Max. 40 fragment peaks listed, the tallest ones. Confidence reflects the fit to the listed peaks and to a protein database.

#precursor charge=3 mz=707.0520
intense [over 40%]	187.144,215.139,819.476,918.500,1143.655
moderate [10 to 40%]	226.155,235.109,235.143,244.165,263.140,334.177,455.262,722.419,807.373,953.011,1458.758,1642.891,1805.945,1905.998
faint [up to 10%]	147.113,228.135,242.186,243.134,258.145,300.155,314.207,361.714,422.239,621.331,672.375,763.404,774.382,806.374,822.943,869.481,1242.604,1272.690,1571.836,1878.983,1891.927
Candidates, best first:
* TLVYAIDAEPKPSIAQFQK: almost certain, 99%
Mods: none | Calculated monoisotopic mass: 2118.1361 Da | Error: -0.9 ppm | Intensity explained: 69% | Cleavages seen: 12 of 18 | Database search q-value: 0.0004 | Measured neutral mass: 2118.134 Da
Ions assigned: a(2) at 187.14 | y(10) at 1143.66 | b(2) at 215.14 | y(8) at 918.50 | y(16) at 1805.95 | y(13) at 1458.76 | y(15) at 1642.89 | int. PK at 226.16 | int. VY at 263.14 | y(17)^2 at 953.01 | int. VYA at 334.18 | int. VY-28 at 235.14 | int. YA at 235.11 | b(3) at 314.21 | y(14) at 1571.84 | y(12)^2 at 672.38 | y(3) at 422.24 | y(1) at 147.11 | int. AID at 300.16 | y(5) at 621.33 | y(11) at 1272.69 | y(2)-17 at 258.15

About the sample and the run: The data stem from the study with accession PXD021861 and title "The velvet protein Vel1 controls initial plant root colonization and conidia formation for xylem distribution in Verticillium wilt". Biological source: Verticillium dahliae JR2. Experimental condition: strain: JR2; material: mycelium; medium: potato dextrose medium; time: 72 h growth; extract: GFP-Trap affinity pull-down. Protease used: trypsin. Instrument of acquisition: Q Exactive HF. The peak lists were processed by MaxQuant, which moves fragments of known charge to their 1+ m/z.